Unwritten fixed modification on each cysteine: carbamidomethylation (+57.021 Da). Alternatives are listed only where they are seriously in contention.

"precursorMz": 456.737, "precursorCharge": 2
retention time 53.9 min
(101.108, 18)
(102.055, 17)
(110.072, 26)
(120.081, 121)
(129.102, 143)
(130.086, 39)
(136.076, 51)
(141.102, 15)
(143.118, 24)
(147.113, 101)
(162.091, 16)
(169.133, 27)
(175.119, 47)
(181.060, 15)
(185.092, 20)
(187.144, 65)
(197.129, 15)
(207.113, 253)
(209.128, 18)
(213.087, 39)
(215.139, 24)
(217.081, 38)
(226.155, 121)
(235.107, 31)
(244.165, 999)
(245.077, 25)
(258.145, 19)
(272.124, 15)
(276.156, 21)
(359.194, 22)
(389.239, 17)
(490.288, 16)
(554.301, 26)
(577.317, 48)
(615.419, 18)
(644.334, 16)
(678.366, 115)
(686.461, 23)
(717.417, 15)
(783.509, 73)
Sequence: SFTSTLEK, 99%
Modifications: none
Cleavages seen: 6 of 7
Protein match: Uncharacterized protein KIAA2013 (Kiaa2013, Q91X21)
Residues: 231-238
Species: Mus musculus
Measured neutral mass: 911.459 Da
Assignments:
| m/z | ion |
|---|---|
| 207.113 | a(2) |
| 129.102 | y(1)-H2O |
| 120.081 | F immonium |
| 678.366 | y(6) |
| 147.113 | y(1) |
| 577.317 | y(5) |
| 130.086 | y(1)-NH3 |
| 235.107 | b(2) |
| 276.156 | y(2) |
| 258.145 | y(2)-H2O |
| 101.108 | K immonium |
| 102.055 | E immonium |
| 389.239 | y(3) |
| 490.288 | y(4) |

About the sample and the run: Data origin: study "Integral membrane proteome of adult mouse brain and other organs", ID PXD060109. The origin of the sample is Mus musculus. Sample details: genotype: wild type; material: bladder; extract: integral membrane fraction (carbonate-extracted); time: adult. The digesting enzyme was trypsin.